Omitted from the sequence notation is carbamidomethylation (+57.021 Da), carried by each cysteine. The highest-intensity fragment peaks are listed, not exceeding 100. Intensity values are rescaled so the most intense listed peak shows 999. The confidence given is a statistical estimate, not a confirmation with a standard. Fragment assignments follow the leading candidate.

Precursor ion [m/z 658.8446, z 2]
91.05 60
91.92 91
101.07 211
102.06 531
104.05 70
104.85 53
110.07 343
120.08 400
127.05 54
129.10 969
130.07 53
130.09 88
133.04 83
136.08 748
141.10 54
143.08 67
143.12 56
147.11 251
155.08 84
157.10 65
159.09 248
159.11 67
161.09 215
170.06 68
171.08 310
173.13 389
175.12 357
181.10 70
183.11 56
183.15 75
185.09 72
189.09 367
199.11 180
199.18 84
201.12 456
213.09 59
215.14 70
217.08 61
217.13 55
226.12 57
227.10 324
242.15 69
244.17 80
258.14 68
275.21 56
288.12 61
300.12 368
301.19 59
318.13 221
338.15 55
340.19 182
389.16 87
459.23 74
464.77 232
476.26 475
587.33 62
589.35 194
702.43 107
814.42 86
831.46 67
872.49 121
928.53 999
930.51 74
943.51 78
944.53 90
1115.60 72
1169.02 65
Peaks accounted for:
m/z 175.12: y_1
m/z 476.26: y_4
m/z 589.35: y_5
m/z 702.43: y_6
m/z 831.46: y_7
m/z 928.53: y_8
m/z 464.77: y_8^2
m/z 189.09: b_2
m/z 318.13: b_3
m/z 389.16: b_4
m/z 459.23: y_4-NH3
m/z 171.08: b_2-H2O
m/z 300.12: b_3-H2O
m/z 161.09: a_2
m/z 288.12: int SEA
m/z 340.19: int PEL
m/z 102.06: imm. E
m/z 120.08: imm. F
Plausible peptides:
  TSEAPELLPGFR | 99%
Chemical formula: C59H93N15O19
Mass error: -1.9 ppm
Matched intensity: 43%
Bond coverage: 8 of 11
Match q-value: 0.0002
Taxon: Mus musculus
Order not fixed by the main ion series: T1-S2, P9-F11

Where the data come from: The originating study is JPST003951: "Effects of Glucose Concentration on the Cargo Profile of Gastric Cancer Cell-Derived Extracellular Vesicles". The sample analysed here came from Mus musculus. EVs isolated from conditioned media of GAN-KP cells; proteins analysed by LC-MS/MS on a Q Exactive and searched against SwissProt Mus musculus. Experimental condition: strain: GAN-KP gastric cancer cells; material: extracellular vesicles from conditioned medium. Proteolysis was carried out with trypsin. Data were collected on Q Exactive.